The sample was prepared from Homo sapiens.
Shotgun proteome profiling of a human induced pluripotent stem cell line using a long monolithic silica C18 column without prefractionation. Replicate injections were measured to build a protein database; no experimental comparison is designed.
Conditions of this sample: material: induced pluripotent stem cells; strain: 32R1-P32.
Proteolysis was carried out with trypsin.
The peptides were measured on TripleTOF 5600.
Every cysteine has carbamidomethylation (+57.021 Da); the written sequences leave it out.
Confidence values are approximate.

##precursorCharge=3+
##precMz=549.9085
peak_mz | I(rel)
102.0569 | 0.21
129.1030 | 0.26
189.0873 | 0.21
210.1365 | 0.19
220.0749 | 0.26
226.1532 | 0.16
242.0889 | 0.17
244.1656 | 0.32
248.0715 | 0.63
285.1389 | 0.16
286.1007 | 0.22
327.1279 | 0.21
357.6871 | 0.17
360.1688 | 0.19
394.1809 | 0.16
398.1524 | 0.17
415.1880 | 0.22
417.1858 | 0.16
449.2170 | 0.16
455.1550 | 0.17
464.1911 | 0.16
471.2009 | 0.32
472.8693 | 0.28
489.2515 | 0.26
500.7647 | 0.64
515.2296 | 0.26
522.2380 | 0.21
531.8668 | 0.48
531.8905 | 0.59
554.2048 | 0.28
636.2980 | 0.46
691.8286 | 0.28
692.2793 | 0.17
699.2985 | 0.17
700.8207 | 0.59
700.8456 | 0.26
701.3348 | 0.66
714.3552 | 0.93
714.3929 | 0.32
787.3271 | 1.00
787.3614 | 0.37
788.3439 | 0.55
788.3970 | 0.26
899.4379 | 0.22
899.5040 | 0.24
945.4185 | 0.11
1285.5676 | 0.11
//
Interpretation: SCEENEGKPQNMPK 0.90
Modifications: only the fixed ones
Molecular formula: C65H106N20O26S2
Monoisotopic mass: 1646.7029 Da
Mass error: +0.5 ppm
Source protein: Transcription elongation factor A protein-like 8 (TCEAL8, Q8IYN2)
Organism: Homo sapiens
Neutral mass: 1646.704 Da
Residues the ladder does not order: S1-C2, E4-K8, P9-Q10, N11-M12, P13-K14
Identified fragments: y1-H2O+ = 129.1030, a2+ = 220.0749, y2-H2O+ = 226.1532, y2+ = 244.1656, b2+ = 248.0715, y6++ = 357.6871, int PQNM = 471.2009, y4+ = 489.2515, y11++ = 636.2980, y12-H2O++ = 691.8286, y12++ = 700.8207, y6+ = 714.3552